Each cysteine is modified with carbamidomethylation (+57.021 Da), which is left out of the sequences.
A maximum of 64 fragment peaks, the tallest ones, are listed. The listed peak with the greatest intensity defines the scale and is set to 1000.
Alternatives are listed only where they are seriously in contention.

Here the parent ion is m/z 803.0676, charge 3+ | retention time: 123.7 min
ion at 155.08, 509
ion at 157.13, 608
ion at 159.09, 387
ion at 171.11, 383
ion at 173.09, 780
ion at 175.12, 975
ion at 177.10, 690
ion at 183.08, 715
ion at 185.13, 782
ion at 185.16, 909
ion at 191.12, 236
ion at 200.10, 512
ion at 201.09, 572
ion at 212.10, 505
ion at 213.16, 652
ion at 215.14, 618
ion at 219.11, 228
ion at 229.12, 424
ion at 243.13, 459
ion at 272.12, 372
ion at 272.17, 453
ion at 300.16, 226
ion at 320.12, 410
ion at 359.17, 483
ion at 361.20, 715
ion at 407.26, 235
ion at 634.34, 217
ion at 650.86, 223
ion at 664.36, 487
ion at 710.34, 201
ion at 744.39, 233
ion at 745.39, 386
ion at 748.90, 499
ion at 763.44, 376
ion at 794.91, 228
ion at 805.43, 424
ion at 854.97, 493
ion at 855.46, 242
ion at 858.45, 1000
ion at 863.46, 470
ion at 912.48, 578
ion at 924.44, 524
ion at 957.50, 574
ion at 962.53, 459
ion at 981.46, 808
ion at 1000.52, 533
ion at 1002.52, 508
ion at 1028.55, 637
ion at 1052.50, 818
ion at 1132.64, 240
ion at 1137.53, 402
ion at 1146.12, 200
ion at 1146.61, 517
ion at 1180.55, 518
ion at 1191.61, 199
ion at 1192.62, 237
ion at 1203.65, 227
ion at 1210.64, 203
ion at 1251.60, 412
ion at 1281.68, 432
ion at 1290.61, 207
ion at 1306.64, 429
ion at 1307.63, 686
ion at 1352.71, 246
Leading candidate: EAGFDGVEIHAANGYLVEQFLK
Conf.: 0.90
PTMs: none
Chemical formula: C110H163N27O34
Calculated monoisotopic mass: 2406.1856 Da
Intensity explained: 15%
Organism: Ruegeria pomeroyi
Measured neutral mass: 2406.181 Da
Marked peaks:
  173.09 a2
  183.08 b2-H2O
  201.09 b2
  664.36 y5
  1281.68 y11
  745.39 y13++
  763.44 y6
  1352.71 y12
  407.26 y3
  1210.64 y10

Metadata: The study covers Alteromonas macleodii and Ruegeria pomeroyi DSS-3. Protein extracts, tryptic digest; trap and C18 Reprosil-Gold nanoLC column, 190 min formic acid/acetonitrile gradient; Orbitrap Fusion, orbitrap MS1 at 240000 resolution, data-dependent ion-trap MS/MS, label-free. Conditions of this sample: strain: DSS-3; material: cells; medium: acetate. Digestion: trypsin. Spectra from Orbitrap Fusion.